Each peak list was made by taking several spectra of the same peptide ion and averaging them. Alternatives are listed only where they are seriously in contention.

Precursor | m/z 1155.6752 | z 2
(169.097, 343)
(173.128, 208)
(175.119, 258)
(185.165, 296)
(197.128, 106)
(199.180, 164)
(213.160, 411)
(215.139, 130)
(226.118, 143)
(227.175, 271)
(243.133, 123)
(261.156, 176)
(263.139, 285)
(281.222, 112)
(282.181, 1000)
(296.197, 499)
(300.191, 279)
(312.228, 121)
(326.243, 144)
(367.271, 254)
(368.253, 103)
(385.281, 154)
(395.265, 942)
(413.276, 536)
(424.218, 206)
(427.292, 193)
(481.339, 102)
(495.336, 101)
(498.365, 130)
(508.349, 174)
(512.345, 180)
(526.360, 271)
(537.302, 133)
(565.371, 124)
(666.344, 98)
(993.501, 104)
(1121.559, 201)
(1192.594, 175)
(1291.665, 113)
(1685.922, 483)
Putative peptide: VLSLLVPALLVAGAANAAEIYNK (confidence 99%)
Explained intensity: 76%
Bonds covered: 13 of 22
Order not shown by the fragments: V1-L2, P7-L10, G13-A14, A15-A18, N22-K23
Peak identities:
m/z 261.156: y2
m/z 424.218: y3
m/z 537.302: y4
m/z 666.344: y5
m/z 993.501: y9
m/z 1121.559: y11
m/z 1192.594: y12
m/z 1291.665: y13
m/z 1685.922: y17
m/z 213.160: b2
m/z 300.191: b3
m/z 413.276: b4
m/z 526.360: b5
m/z 282.181: b3-H2O
m/z 395.265: b4-H2O
m/z 508.349: b5-H2O
m/z 185.165: a2
m/z 385.281: a4
m/z 498.365: a5
m/z 169.097: int. PA
m/z 197.128: int. VP
m/z 199.180: int. LL-CO
m/z 215.139: int. EI-CO
m/z 227.175: int. LL
m/z 243.133: int. EI
m/z 326.243: int. LLV
m/z 427.292: int. LSLL
m/z 565.371: int. PALLVA

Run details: The sample was taken from Escherichia coli. The method of fragmentation was HCD.